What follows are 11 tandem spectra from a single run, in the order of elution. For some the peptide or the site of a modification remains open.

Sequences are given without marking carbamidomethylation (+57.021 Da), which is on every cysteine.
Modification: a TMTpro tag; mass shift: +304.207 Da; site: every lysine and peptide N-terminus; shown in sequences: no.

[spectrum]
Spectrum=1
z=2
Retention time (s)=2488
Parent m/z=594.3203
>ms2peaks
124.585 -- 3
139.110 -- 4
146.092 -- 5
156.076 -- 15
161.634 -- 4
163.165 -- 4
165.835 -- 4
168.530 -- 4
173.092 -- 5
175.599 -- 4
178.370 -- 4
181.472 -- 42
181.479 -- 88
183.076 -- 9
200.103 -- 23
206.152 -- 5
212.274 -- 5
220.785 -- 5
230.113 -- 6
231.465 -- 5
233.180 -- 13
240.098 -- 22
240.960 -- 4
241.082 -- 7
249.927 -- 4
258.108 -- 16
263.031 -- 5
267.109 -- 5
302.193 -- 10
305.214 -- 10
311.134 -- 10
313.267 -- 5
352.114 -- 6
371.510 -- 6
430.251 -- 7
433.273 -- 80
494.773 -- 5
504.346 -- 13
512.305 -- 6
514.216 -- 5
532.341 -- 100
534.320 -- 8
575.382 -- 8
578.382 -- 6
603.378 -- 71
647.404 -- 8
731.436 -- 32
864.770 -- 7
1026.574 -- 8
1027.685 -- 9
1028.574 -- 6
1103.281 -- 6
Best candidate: no peptide assigned

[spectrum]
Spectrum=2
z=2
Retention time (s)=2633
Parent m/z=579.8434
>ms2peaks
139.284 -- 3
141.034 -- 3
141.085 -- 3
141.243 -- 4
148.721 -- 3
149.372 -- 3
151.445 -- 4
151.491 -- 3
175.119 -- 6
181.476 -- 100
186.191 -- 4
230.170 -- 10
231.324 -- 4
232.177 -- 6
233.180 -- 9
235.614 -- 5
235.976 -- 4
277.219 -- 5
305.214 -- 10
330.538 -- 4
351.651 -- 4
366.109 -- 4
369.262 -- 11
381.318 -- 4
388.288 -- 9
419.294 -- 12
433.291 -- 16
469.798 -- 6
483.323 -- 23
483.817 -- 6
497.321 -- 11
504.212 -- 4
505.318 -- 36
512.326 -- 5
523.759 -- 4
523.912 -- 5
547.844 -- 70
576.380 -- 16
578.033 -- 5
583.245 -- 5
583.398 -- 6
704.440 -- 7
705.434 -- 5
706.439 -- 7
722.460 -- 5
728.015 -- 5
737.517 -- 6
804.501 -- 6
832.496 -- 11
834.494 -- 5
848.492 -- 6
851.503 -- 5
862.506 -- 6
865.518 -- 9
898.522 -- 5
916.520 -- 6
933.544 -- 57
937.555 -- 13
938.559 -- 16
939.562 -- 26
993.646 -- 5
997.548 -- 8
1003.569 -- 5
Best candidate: unknown

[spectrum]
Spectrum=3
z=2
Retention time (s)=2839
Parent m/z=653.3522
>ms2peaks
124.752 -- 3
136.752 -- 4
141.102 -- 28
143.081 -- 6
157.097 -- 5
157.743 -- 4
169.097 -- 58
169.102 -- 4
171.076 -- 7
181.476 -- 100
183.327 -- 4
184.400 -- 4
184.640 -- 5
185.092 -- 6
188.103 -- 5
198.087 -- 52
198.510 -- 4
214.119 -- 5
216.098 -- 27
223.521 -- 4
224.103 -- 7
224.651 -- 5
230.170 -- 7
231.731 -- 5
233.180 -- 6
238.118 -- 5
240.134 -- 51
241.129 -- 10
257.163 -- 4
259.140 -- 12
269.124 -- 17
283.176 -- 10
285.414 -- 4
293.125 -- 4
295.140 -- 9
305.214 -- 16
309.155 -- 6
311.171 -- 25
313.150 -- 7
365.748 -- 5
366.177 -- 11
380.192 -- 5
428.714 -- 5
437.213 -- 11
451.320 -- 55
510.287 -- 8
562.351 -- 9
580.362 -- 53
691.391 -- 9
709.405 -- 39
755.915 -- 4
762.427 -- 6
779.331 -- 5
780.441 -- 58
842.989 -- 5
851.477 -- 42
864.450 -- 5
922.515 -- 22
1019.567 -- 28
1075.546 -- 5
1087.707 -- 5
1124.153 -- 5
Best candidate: unidentified

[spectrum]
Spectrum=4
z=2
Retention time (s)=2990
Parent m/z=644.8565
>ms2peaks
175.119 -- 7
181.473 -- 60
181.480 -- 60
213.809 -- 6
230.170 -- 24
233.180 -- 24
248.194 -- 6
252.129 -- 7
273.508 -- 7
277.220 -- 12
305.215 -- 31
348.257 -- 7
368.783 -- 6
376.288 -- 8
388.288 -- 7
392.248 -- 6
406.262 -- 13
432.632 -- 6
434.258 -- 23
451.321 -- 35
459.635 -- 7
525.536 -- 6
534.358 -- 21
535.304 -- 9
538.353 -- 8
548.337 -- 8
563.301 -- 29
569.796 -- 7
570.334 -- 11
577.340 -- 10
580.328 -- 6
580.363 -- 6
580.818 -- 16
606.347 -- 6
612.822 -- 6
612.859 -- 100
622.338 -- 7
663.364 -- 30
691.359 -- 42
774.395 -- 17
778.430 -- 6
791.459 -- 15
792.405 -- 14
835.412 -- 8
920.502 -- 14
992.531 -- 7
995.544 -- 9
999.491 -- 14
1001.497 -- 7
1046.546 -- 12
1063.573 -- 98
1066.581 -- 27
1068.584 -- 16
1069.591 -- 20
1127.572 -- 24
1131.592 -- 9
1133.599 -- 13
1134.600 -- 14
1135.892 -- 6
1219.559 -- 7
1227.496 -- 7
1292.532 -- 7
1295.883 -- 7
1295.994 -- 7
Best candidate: no confident match

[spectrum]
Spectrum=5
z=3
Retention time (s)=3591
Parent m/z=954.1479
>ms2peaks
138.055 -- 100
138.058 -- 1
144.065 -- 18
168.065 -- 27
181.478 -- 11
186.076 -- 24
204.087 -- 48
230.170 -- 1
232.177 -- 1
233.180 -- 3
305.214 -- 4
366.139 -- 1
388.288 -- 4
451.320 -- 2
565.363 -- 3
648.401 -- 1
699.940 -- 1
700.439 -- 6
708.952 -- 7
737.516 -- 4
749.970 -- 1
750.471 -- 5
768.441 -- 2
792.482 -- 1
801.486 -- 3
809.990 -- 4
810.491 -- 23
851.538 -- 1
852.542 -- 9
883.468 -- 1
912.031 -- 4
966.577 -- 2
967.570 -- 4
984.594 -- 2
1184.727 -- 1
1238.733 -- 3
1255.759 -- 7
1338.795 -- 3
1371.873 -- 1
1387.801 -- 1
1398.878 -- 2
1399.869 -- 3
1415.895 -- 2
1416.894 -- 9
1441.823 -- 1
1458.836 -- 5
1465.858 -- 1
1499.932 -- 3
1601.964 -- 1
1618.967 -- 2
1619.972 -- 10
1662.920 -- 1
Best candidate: not identified

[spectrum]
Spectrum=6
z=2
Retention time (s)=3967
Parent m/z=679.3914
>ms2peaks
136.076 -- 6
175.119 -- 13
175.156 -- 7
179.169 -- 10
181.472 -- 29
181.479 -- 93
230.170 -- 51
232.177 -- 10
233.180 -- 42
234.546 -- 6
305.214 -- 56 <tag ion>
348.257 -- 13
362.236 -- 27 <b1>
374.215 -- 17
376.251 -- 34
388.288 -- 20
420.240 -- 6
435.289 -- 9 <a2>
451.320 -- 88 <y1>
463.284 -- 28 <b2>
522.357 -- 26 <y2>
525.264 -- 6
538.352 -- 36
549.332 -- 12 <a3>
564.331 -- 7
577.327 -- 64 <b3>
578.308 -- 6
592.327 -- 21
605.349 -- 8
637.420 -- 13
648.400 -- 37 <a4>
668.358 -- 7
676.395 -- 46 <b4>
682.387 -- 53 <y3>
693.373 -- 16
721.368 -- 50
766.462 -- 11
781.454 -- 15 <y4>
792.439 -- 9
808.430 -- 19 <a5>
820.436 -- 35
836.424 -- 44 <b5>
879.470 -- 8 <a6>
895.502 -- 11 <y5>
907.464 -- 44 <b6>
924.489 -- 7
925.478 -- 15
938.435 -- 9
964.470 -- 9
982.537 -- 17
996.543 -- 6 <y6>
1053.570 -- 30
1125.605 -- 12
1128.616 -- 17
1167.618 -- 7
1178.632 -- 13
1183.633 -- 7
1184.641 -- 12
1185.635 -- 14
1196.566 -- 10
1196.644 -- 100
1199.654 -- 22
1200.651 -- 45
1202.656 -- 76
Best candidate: GTNVCAK (prob. 85%) or something unlisted (prob. 15%)
Formula: C45[13C]14H102N12[15N]4O17S
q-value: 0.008
Taxon: Mus musculus

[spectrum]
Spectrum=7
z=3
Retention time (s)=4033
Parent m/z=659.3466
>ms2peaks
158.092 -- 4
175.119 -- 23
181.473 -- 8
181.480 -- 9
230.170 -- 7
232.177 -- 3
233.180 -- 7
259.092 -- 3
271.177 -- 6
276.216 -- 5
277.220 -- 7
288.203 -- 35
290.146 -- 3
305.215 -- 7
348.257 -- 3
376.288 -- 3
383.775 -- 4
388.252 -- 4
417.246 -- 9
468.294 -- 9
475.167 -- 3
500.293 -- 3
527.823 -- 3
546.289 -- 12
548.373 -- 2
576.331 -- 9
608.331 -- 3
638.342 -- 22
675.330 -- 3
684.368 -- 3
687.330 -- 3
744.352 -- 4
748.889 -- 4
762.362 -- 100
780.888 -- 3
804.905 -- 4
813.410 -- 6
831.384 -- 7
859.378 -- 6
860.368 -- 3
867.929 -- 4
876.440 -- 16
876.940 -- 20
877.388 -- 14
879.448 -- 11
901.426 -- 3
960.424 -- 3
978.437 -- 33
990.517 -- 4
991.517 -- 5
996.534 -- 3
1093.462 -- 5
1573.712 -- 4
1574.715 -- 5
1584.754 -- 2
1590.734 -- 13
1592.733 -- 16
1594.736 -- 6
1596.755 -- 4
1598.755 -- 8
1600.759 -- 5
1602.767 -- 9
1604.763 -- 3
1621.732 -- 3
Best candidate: no peptide assigned

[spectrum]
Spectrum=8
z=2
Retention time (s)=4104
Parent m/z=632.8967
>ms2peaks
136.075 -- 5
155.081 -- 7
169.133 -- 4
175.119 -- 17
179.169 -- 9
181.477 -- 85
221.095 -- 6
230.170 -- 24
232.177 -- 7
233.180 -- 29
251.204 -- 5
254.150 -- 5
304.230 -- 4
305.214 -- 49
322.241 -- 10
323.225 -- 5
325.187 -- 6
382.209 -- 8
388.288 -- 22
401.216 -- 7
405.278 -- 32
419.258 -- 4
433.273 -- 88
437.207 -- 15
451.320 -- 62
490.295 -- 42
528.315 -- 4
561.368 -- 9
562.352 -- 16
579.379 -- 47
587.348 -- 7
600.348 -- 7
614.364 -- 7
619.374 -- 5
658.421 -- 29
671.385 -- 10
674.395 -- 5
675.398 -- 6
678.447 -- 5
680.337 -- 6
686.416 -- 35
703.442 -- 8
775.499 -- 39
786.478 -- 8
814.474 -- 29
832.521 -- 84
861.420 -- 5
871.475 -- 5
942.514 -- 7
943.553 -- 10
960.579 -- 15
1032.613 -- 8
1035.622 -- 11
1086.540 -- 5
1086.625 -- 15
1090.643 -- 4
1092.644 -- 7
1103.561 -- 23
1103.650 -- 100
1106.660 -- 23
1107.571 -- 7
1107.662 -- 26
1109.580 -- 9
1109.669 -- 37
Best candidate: unidentified

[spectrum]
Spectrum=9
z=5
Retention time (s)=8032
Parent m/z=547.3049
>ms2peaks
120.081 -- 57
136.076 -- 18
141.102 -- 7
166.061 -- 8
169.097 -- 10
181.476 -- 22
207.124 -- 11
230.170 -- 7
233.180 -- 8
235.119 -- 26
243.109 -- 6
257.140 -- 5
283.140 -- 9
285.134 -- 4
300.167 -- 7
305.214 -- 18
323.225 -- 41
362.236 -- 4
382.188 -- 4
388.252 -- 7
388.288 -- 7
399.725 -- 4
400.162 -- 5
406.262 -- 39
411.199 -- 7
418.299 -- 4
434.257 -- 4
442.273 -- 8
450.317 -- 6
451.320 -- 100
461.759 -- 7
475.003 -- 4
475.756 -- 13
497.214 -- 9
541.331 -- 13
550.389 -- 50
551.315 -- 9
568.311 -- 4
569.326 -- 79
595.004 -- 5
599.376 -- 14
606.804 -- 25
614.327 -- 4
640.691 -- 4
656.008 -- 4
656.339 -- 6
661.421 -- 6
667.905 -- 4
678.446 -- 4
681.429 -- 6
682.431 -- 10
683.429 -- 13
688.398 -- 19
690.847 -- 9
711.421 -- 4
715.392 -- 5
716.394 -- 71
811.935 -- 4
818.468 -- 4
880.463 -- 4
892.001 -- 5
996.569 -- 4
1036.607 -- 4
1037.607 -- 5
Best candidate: unassigned

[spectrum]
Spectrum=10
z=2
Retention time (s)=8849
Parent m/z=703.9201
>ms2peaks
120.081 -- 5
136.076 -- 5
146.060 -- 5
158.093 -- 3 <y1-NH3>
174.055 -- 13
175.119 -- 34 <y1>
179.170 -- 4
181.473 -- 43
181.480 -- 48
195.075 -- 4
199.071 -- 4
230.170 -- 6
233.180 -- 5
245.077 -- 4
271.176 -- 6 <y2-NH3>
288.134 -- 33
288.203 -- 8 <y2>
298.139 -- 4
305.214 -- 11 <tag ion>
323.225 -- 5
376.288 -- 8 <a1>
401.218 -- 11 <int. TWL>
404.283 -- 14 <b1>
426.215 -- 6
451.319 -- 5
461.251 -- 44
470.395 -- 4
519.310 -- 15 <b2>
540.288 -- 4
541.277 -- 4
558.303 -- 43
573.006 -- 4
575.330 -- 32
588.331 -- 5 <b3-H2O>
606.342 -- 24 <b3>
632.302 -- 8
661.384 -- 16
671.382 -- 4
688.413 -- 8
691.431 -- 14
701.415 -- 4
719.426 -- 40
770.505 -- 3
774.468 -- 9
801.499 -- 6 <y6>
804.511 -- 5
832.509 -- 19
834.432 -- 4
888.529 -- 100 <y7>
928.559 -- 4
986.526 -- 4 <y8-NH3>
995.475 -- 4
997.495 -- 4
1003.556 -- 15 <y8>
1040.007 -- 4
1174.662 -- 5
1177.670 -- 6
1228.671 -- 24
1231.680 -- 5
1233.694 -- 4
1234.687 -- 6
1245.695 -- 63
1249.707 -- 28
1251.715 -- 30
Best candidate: VDSTWLLLR (prob. 65%) or something unlisted (prob. 35%)

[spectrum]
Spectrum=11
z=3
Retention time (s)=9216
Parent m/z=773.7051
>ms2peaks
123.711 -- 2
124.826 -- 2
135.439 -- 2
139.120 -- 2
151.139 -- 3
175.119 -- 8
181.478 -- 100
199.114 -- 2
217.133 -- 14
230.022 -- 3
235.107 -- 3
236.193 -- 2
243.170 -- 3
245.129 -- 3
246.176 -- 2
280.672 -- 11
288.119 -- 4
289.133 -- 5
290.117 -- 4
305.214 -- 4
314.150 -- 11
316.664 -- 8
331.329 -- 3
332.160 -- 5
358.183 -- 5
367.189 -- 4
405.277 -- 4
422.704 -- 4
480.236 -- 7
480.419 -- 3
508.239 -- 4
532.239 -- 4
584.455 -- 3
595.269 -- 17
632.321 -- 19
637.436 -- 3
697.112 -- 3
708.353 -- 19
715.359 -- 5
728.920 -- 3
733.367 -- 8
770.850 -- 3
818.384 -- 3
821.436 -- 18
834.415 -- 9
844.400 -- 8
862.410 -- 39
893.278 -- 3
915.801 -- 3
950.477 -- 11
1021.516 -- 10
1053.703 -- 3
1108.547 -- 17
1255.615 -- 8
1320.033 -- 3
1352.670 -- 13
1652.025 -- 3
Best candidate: unidentified

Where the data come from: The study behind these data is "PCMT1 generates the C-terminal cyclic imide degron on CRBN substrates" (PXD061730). Organisms in this study: Homo sapiens and Mus musculus. Peptides were produced with trypsin as the protease. The peptide ions were fragmented by HCD; the mass spectrometer was Orbitrap Eclipse.